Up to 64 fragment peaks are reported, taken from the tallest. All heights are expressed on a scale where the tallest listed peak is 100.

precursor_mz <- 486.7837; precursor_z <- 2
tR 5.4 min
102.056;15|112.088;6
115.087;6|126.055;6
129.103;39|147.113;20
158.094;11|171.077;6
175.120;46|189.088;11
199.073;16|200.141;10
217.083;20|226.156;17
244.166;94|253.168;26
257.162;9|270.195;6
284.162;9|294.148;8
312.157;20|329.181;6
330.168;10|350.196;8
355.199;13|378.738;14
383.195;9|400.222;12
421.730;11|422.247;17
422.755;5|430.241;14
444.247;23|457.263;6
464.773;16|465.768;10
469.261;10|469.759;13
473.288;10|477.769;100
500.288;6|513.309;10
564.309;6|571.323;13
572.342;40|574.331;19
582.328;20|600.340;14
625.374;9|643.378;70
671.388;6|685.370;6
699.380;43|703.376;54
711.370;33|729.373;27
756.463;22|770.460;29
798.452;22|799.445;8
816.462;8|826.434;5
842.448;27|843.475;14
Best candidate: IRETAQVR - almost certain
PTMs: none
Elemental formula: C40H73N15O13
Calculated mass: 971.5512 Da
Precursor mass error: +1.7 ppm
Intensity explained: 33%
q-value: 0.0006
Source protein: Hexuronate transporter (DEACI_1743, A0A8S0WHB7)
Residues: 205-212
Peak assignments:
- Imm-E, 102.056
- Imm-R-17, 112.088
- y1-17, 158.094
- y1, 175.120
- b2-17, 253.168
- y2-17, 257.162
- b2, 270.195
- b6^2, 350.196
- internal TAQV, 400.222
- y7-17^2, 421.730
- y7^2, 430.241
- y4, 473.288
- b4, 500.288
- b5, 571.323
- y5, 574.331
- a6, 671.388
- y6-18, 685.370
- b6, 699.380
- y6, 703.376
- a7, 770.460
- b7, 798.452
- y7-17, 842.448
Apparently also in the isolation window: ESIAKAEPK (2+), giving y1 147.113, b2 217.083, y2 244.166, b3 330.168, y4 444.247, y5 572.342, b6 600.340, y6 643.378, y7 756.463, b8 826.434

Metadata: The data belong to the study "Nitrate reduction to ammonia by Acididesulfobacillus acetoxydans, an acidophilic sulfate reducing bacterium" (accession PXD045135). Sample origin: Acididesulfobacillus acetoxydans. Sample details: strain: DSM 29876; material: cells; medium: anoxic basal medium with glycerol and yeast extract; time: mid-exponential phase; treatment: nitrate as electron acceptor (20 mM nitrate). Proteolytic enzyme: trypsin. Precursors were fragmented using HCD; instrument: Orbitrap Exploris 480.